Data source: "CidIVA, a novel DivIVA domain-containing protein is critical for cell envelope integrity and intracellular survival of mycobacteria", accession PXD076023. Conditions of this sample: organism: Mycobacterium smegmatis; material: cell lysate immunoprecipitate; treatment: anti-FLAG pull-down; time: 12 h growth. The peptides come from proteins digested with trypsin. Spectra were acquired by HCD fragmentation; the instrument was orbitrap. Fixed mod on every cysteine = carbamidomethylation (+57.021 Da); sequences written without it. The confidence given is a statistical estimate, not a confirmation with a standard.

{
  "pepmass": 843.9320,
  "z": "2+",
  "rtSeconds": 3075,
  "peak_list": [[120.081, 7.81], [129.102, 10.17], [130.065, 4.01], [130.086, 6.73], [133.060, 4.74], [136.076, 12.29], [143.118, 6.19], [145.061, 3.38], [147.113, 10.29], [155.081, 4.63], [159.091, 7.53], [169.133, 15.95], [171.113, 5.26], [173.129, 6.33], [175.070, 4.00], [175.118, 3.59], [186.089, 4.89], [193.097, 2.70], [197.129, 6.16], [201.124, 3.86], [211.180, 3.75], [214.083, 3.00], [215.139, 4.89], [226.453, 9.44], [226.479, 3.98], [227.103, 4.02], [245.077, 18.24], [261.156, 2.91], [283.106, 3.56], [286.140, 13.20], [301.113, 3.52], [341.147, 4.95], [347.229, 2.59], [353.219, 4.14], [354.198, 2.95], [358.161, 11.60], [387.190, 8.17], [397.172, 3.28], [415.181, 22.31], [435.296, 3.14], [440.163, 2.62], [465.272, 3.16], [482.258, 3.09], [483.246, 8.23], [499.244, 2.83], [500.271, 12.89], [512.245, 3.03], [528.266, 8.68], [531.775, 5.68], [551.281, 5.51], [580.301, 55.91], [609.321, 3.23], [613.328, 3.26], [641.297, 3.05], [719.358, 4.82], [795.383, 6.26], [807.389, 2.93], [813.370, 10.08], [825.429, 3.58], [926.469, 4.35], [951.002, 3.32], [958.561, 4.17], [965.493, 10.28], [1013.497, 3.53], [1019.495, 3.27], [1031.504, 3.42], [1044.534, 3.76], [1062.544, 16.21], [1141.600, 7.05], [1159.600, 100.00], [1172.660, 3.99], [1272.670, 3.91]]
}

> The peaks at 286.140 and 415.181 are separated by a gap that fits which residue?
Observed difference: 129.041. Matching residue: glutamate (E). Residue mass: 129.043.

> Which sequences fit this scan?
1. GLDELPPGLADFDLSK 0.99

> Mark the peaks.
immonium F = 120.081; y1-H2O = 129.102; y1-NH3 = 130.086; a2 = 143.118; y1 = 147.113; PG internal = 155.081; b2 = 171.113; LS-CO internal = 173.129; LS internal = 201.124; DE internal = 245.077; b3 = 286.140; y3 = 347.229; LDE internal = 358.161; a4 = 387.190; b4-H2O = 397.172; b4 = 415.181; y9(2+) = 483.246; a5 = 500.271; b5 = 528.266; y10(2+) = 531.775; PPGLAD internal = 551.281; y11(2+) = 580.301; y5 = 609.321; y7 = 795.383; y9 = 965.493; y10-H2O = 1044.534; y10 = 1062.544; y11-H2O = 1141.600; y11 = 1159.600; y12 = 1272.670